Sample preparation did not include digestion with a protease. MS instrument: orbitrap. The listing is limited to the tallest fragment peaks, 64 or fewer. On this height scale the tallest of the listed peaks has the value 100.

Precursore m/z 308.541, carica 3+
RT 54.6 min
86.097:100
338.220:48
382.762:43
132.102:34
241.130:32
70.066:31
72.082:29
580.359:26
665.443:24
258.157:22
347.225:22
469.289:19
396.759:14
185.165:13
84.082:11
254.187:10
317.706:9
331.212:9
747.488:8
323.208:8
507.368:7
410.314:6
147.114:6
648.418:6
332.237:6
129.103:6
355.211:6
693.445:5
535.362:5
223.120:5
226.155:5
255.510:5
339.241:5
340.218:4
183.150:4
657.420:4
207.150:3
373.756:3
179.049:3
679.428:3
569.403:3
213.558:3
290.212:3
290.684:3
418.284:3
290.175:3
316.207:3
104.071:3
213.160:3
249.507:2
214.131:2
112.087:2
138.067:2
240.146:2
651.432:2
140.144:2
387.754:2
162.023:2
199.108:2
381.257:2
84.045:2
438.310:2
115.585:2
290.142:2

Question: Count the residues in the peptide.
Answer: 8 residues long.

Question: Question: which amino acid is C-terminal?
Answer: Residue: leucine or isoleucine (L/I).

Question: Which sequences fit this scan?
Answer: {"TRPPKLVL": "98%"}

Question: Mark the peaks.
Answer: 86.097 = L/I immonium | 338.220 = b6-H2O²⁺ | 132.102 = y1 | 241.130 = b2-NH3 | 70.066 = P immonium | 72.082 = V immonium | 580.359 = b5 | 258.157 = b2 | 347.225 = b6²⁺ | 396.759 = b7²⁺ | 84.082 = K-NH3 immonium | 323.208 = internal PPK | 355.211 = b3 | 693.445 = b6 | 535.362 = internal PPKLV | 226.155 = internal PK | 339.241 = internal PKL | 569.403 = y5 | 290.684 = b5²⁺ | 213.160 = y2-H2O | 112.087 = R-NH3 immonium | 240.146 = b2-H2O | 387.754 = b7-H2O²⁺ | 438.310 = internal PKLV

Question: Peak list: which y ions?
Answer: y1 and y5.

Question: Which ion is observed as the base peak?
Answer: m/z 86.097, ion L/I immonium, the immonium ion of leucine or isoleucine.